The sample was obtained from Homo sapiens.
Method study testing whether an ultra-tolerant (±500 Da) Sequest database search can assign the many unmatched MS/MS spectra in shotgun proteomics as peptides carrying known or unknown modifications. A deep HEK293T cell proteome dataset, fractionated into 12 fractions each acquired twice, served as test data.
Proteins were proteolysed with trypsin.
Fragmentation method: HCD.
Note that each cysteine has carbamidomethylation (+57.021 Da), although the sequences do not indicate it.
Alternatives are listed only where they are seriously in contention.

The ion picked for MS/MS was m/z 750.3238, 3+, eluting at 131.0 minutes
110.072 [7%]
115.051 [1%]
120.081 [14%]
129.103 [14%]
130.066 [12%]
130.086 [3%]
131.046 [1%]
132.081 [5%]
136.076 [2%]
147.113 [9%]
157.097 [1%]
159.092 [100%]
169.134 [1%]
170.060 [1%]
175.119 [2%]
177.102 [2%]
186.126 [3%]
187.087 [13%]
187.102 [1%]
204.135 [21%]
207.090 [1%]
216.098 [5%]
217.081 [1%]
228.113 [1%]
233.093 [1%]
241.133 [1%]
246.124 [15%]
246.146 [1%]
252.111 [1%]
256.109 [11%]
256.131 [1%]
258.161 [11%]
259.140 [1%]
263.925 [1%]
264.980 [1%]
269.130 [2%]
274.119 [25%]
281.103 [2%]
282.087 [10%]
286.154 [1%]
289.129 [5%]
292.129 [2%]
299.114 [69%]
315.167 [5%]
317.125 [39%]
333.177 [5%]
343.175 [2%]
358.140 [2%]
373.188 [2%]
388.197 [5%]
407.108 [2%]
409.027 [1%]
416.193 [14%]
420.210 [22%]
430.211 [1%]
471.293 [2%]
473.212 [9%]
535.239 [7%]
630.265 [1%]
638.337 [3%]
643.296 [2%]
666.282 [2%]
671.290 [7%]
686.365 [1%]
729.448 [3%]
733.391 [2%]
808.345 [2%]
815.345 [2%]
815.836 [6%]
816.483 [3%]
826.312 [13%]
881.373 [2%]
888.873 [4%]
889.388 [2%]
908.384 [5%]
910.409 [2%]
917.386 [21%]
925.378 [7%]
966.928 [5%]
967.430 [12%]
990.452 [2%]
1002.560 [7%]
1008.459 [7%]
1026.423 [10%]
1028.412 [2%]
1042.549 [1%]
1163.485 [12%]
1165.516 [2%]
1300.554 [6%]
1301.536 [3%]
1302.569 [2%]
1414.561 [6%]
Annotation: y1 (147.113), y2 (204.135), y3 (333.177), y4 (420.210), y5 (535.239), y6 (666.282), y7 (826.312), y8 (925.378), y9 (1026.423), y10 (1163.485), y11 (1300.554), y15++ (815.345), y16++ (888.873), y17++ (917.386), y18++ (966.928), b1 (131.046), b2 (317.125), b3 (416.193), b4 (473.212), y1-H2O (129.103), y1-NH3 (130.086), y2-H2O (186.126), y3-H2O (315.167), y17-H2O++ (908.384), b2-H2O (299.114), a2 (289.129), a3 (388.197), GG internal (115.051), VG internal (157.097), SE internal (217.081), WV-CO internal (258.161), GFS-H2O internal (274.119), WV internal (286.154), GFS internal (292.129), WVG internal (343.175), CMD internal (407.108), immonium H (110.072), immonium F (120.081), immonium W (159.092)
Ranked matches: {"[Carbamyl]-SWVGFSGGQHHTVCMDSEGK": "secure, 99%"}
Mods: carbamylation on the N-terminus
Elemental formula: C94H137N29O32S2
Calculated monoisotopic mass: 2247.9426 Da
Matched intensity: 73%
Cleavages seen: 16 of 19
Order not fixed by the main ion series: S6-Q9